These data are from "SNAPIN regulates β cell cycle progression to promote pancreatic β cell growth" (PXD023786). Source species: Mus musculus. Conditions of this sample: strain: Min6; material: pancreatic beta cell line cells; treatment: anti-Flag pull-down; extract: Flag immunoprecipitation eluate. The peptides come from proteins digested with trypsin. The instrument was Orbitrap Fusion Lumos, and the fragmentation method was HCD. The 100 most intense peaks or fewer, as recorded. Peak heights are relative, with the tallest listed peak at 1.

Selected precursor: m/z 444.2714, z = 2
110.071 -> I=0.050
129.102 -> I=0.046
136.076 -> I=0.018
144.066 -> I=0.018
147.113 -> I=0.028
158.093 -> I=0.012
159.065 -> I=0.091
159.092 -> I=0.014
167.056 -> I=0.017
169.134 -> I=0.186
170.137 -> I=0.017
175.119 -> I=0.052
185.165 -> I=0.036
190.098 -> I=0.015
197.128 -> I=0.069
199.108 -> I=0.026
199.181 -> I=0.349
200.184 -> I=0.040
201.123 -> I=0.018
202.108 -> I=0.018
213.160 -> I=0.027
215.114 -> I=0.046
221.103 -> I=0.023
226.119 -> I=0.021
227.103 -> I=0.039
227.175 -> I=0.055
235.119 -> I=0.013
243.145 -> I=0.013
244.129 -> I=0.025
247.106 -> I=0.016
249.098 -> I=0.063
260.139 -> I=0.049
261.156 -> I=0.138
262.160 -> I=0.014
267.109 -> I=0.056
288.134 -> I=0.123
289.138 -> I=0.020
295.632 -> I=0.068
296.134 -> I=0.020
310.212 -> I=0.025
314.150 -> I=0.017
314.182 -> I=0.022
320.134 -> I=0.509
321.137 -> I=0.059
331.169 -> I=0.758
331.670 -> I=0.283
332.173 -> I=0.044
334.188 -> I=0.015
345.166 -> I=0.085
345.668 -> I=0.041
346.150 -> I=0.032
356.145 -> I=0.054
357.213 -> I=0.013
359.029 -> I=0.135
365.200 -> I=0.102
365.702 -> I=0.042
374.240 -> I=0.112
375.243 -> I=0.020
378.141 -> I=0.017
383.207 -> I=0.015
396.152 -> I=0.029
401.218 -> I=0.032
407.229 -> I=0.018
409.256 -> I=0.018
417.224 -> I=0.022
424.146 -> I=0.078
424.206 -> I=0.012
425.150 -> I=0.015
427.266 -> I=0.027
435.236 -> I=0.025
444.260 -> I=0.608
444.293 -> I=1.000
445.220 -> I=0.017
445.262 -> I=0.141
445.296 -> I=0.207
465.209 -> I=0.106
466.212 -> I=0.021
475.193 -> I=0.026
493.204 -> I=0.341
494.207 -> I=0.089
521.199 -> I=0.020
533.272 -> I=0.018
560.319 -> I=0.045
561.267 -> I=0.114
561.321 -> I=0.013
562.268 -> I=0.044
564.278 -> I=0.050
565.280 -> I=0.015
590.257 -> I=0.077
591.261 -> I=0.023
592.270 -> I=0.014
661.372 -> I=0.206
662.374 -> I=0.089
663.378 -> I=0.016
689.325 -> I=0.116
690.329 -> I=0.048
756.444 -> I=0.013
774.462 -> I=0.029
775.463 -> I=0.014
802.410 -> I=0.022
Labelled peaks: y1 +K 147.113; y2 +N 261.156; y3 +L 374.240; y4 +W 560.319; y5 +T 661.372; b2 +LI 227.175; y1-H2O 129.102; y2-H2O 243.145; y2-NH3 244.129; y3-NH3 357.213; y6-H2O 756.444; b3-H2O 310.212; a2 199.181; imm. W 159.092; a2 isotope 200.184; y2 isotope 262.160; y3 isotope 375.243; y4 isotope 561.321; y5 isotope 662.374; y5 2nd isotope 663.378
Best match: LITWLNK (confidence 99%)
PTMs: none
Molecular formula: C43H70N10O10
Mass error: +0.7 ppm
Bond coverage: 5 of 6
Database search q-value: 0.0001
Protein: Spindle assembly abnormal protein 6 homolog (Sass6, Q80UK7)
Position in protein: 470-476
Species: Mus musculus
Measured neutral mass: 886.528 Da